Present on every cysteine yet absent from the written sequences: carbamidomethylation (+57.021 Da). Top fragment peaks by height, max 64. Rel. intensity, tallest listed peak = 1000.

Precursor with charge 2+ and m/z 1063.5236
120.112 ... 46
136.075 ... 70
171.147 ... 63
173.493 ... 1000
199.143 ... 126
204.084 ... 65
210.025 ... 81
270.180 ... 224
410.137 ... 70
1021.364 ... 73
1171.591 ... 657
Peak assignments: 1171.591 [y10], 199.143 [b2], 270.180 [b3], 171.147 [a2], 410.137 [internal DYM], 136.075 [immonium Y]
Call: VVALYDYMPMNANDLQLR 0.60; other 0.40

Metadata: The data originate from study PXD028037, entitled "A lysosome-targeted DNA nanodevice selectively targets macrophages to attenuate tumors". The sample under study is from Mus musculus. Digestion enzyme: trypsin. Spectra were acquired by HCD fragmentation; the instrument was Orbitrap Fusion Lumos.